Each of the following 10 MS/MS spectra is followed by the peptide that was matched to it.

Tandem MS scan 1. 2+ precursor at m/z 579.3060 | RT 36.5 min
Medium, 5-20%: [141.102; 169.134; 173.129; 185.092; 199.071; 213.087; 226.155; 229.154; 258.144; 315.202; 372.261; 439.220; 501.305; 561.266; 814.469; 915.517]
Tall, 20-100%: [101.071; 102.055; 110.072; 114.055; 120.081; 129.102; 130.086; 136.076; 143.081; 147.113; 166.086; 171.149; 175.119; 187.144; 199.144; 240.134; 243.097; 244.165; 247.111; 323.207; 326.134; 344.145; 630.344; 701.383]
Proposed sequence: (ac)-AETLAEEKPK, high, 99%
Mass error: -0.1 ppm | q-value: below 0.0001
Matched peaks:
y1	147.113
y2	244.165
y3	372.261
y4	501.305
y5	630.344
y6	701.383
y7	814.469
y8	915.517
b1	114.055
b2	243.097
b3	344.145
y1-H2O	129.102
y1-NH3	130.086
y2-H2O	226.155
b3-H2O	326.134
b4-H2O	439.220
imm E	102.055

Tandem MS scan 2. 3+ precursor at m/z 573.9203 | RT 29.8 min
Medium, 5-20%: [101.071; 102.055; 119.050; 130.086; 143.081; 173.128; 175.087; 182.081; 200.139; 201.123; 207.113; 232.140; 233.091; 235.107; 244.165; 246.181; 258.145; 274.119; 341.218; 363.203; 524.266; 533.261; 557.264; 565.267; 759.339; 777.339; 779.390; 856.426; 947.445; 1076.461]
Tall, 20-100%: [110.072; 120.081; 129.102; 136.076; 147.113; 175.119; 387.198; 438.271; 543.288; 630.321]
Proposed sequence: YNQTHYDMDNPPPK, fairly high, 90%
Mass error: +1.9 ppm | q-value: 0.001
Matched peaks:
y1	147.113
y2	244.165
y3	341.218
y4	438.271
y9	1076.461
y1-H2O	129.102
y1-NH3	130.086
imm Q	101.071
imm H	110.072
imm Y	136.076

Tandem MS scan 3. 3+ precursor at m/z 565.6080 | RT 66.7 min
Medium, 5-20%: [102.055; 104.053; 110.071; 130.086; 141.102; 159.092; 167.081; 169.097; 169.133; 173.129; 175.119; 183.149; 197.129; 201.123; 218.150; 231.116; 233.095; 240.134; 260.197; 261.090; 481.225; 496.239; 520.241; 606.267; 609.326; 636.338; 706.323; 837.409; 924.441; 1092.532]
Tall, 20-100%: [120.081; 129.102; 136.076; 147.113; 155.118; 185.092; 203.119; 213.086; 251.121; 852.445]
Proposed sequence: EMYPDFTTHLELAK, fairly high, 90%
Mass error: +0.0 ppm | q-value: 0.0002
Matched peaks:
y1	147.113
y2	218.150
y11²⁺	636.338
b2	261.090
y1-H2O	129.102
y1-NH3	130.086
y2-NH3	201.123
a1	102.055
a2	233.095
imm M	104.053
imm H	110.071
imm F	120.081
imm Y	136.076

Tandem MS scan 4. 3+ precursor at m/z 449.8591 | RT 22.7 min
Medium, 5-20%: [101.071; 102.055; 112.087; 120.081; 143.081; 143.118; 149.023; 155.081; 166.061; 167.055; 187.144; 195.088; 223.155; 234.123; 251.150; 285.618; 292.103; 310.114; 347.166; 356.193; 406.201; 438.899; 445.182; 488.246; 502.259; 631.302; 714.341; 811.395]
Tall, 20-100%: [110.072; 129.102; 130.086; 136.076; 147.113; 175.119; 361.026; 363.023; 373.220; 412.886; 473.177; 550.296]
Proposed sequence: HGDYPM(ox)EEPTR, high, 99%
Mass error: -0.5 ppm | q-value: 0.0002
Matched peaks:
y1	175.119
y3	373.220
y4	502.259
y5	631.302
b2	195.088
b3	310.114
b4	473.177
b5²⁺	285.618
y3-NH3	356.193
y6-CH4SO	714.341
y7-CH4SO	811.395
b3-H2O	292.103
a4	445.182
imm E	102.055
imm H	110.072
imm R-NH3	112.087
imm Y	136.076

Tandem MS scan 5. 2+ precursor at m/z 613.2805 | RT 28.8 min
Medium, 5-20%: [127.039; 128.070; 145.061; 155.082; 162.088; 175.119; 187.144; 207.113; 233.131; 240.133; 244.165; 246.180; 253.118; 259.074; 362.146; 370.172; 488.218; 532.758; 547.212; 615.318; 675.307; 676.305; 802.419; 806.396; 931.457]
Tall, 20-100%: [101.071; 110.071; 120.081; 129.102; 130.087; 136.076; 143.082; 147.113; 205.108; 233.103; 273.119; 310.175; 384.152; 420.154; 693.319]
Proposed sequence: SGQM(ox)IPGNDYK, high, 99%
Mass error: +1.6 ppm | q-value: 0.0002
Matched peaks:
y1	147.113
y2	310.175
y6	693.319
y7	806.396
b2	145.061
b3	273.119
b4	420.154
y1-H2O	129.102
y1-NH3	130.087
y6-H2O	675.307
internal PG	155.082
internal PGND	384.152
internal PGNDY	547.212
imm Q	101.071
imm Y	136.076

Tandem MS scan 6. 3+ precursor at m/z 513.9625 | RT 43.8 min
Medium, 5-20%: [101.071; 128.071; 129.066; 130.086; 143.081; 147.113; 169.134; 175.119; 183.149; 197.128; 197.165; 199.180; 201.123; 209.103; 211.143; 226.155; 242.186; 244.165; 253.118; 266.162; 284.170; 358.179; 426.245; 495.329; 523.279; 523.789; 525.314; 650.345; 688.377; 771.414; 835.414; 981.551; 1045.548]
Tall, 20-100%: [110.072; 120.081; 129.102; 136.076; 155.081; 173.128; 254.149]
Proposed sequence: KIPGVPIM(ox)YVAAHK, high, 99%
Mass error: +0.9 ppm | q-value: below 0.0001
Matched peaks:
y1	147.113
y2	284.170
y4	426.245
y5	525.314
y6	688.377
y7	835.414
y9	1045.548
y9²⁺	523.279
b2	242.186
b5	495.329
y1-H2O	129.102
y1-NH3	130.086
y2-H2O	266.162
y7-CH4SO	771.414
y9-CH4SO	981.551
internal PGV	254.149
internal PIM(ox)	358.179
imm H	110.072
imm Y	136.076

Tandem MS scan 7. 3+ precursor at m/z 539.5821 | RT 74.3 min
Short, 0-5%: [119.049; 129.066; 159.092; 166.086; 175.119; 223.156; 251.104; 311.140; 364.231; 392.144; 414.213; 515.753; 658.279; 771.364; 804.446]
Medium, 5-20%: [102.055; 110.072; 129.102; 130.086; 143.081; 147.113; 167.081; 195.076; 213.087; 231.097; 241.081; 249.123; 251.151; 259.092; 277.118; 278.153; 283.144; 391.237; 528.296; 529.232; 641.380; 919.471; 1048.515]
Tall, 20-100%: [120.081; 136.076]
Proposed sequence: EEYFEDYLHIMK, high, 99%
Mass error: +1.0 ppm | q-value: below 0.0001
Matched peaks:
y1	147.113
y2	278.153
y3	391.237
y4	528.296
y5	641.380
y6	804.446
y7	919.471
y8	1048.515
b2	259.092
y1-H2O	129.102
y1-NH3	130.086
y8-H2O²⁺	515.753
b2-H2O	241.081
a1	102.055
a2	231.097
internal LH-CO	223.156
internal FE-CO	249.123
internal LH	251.151
internal FE	277.118
internal YF-CO	283.144
internal YF	311.140
internal LHI	364.231
internal FED	392.144
internal YLH	414.213
imm H	110.072
imm F	120.081
imm Y	136.076

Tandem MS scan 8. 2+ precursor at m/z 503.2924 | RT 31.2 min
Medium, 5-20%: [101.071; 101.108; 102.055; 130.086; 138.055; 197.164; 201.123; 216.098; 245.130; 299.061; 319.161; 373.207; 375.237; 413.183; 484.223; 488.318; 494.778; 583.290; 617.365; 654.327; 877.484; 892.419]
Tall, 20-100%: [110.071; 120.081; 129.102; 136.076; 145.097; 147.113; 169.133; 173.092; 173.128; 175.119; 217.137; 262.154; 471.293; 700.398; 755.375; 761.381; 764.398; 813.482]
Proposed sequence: KLM(ox)EILSR, high, 99%
Mass error: +1.4 ppm | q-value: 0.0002
Matched peaks:
y1	175.119
y2	262.154
y3	375.237
y4	488.318
y5	617.365
y6	764.398
y7	877.484
y4-NH3	471.293
y6-CH4SO	700.398
y7-CH4SO	813.482
a1	101.108
parent-NH3²⁺	494.778
imm E	102.055

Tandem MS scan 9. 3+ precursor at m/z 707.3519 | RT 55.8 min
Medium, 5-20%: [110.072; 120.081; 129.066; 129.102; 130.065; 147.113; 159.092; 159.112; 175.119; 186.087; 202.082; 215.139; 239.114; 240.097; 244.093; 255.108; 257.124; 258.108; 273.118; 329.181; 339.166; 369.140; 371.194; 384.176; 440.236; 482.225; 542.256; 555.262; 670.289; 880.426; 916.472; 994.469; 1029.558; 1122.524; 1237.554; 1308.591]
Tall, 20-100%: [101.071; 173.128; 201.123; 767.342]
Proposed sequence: SLQQELIADQNLPDDQHR, high, 99%
Mass error: +2.1 ppm | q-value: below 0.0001
Matched peaks:
y1	175.119
y3	440.236
y4	555.262
y5	670.289
y6	767.342
y6²⁺	384.176
y7	880.426
y8	994.469
y9	1122.524
y10	1237.554
y11	1308.591
b2	201.123
b3	329.181
a2	173.128
internal QE-H2O	240.097
internal DQ	244.093
internal QQ	257.124
internal QE	258.108
internal QEL	371.194
imm Q	101.071
imm H	110.072

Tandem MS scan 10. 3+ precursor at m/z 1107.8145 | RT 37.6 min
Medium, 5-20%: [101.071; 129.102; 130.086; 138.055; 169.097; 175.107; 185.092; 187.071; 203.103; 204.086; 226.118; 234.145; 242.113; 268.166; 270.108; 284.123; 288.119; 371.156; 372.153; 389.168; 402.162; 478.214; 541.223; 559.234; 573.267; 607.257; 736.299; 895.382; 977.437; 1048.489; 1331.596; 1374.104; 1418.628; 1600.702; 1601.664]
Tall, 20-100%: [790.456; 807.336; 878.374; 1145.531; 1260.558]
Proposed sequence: TTGETSPQAEKEDSANEQSADPAVAAEEDESK, fairly high, 90%
Mass error: -2.1 ppm | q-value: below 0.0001
Matched peaks:
y2	234.145
y4	478.214
y5	607.257
y6	736.299
y7	807.336
y8	878.374
y9	977.437
y10	1048.489
y11	1145.531
y11²⁺	573.267
y12	1260.558
y13	1331.596
y14	1418.628
y17²⁺	895.382
b2	203.103
b4	389.168
y1-H2O	129.102
y1-NH3	130.086
b2-H2O	185.092
b3-H2O	242.113
b4-H2O	371.156
b6-H2O	559.234
a2	175.107
internal PA	169.097
internal GE	187.071
internal PQ	226.118
internal PAV	268.166
internal TGE-H2O	270.108
internal ADP	284.123
internal TGE	288.119
internal NEQ	372.153
internal SANE	402.162
imm Q	101.071

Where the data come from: The biological material was derived from Drosophila melanogaster. The digesting enzyme was trypsin. Fragmentation was carried out by HCD, with Q Exactive as the instrument.